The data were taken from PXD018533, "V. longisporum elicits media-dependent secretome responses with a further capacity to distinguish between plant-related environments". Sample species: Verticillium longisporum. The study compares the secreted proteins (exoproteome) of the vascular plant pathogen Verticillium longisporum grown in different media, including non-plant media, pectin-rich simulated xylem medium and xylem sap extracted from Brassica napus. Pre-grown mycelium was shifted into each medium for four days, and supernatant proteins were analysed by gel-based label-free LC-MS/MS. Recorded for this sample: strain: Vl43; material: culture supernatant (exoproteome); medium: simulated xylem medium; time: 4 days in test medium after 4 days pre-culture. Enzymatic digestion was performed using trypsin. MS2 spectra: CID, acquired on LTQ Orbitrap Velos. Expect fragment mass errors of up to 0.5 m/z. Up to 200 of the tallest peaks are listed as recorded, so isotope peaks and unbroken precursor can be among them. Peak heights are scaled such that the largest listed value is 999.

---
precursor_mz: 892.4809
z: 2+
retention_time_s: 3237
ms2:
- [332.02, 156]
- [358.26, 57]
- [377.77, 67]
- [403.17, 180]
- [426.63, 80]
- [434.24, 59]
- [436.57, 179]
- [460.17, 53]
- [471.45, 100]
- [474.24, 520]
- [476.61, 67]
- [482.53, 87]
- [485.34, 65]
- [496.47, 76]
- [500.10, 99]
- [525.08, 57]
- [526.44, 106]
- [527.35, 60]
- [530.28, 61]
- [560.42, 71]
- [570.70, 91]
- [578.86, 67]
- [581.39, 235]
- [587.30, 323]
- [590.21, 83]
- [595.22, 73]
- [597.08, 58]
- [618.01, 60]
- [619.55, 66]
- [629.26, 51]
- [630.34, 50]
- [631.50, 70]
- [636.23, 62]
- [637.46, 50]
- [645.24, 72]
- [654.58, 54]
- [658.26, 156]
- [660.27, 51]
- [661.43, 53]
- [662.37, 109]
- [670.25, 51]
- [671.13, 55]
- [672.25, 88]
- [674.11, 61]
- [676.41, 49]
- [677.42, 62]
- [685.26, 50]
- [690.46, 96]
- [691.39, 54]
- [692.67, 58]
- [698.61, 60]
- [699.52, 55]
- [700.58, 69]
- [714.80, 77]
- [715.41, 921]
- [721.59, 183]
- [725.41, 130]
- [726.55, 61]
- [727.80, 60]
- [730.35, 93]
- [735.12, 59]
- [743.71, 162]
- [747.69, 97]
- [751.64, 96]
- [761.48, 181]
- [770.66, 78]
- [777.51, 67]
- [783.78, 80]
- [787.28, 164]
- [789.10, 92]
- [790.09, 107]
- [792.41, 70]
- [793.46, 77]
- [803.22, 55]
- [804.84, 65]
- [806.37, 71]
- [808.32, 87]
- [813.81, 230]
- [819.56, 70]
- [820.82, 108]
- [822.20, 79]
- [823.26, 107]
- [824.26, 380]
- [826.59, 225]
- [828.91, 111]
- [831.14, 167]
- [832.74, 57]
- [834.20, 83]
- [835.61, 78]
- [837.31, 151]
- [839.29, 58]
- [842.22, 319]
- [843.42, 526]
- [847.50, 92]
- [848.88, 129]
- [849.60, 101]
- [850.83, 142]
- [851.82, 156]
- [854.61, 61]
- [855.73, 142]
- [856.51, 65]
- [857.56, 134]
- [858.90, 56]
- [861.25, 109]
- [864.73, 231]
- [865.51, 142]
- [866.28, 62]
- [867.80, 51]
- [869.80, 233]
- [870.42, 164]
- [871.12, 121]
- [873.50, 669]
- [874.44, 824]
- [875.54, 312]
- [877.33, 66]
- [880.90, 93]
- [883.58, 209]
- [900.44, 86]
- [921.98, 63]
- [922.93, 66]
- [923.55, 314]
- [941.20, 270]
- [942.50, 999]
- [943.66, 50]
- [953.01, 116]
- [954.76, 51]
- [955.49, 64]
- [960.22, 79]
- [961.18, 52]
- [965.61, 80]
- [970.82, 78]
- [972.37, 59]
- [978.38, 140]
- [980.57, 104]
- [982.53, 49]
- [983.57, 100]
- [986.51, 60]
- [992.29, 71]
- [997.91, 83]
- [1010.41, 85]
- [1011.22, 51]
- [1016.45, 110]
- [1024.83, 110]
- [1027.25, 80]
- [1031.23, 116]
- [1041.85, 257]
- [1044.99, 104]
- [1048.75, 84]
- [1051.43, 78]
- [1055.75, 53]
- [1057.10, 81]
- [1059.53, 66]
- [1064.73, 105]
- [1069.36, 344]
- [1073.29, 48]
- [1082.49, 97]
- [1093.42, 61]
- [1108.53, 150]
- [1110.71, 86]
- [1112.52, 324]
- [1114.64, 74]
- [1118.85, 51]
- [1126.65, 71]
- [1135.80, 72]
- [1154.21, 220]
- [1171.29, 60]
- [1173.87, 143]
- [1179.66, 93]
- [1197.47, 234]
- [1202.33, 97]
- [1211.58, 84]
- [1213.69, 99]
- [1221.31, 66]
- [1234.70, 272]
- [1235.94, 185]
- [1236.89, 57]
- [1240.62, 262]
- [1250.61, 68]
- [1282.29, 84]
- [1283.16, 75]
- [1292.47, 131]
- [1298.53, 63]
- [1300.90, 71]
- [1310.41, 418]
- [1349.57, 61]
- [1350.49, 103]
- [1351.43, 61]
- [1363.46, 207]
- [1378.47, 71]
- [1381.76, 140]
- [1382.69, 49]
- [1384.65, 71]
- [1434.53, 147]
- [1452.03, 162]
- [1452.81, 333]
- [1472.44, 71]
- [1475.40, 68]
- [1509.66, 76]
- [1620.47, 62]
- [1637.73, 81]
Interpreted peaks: 332.02 (y3), 403.17 (y4), 474.24 (y5), 587.30 (y6), 658.26 (y7), 672.25 (b6), 715.41 (y8), 725.41 (b7-H2O), 726.55 (b7-H2O 13C), 824.26 (b8-H2O), 842.22 (b8 or y17(2+)), 843.42 (y9), 883.58 (precursor-H2O(2+)), 923.55 (b9-H2O), 942.50 (y10), 943.66 (y10 13C), 1051.43 (b10-H2O), 1069.36 (b10), 1108.53 (b11-H2O), 1112.52 (y12), 1126.65 (b11), 1197.47 (b12), 1240.62 (y13), 1310.41 (b13), 1381.76 (b14), 1382.69 (b14 13C), 1452.81 (b15), 1509.66 (b16), 1637.73 (b17)
Peptide: TVDDIQAVVQGAIAAGQK, very high
Calculated monoisotopic mass: 1782.9476 Da
Error: -0.2 ppm
Cleavages seen: 12 of 17
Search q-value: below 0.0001
Observed mass: 1782.947 Da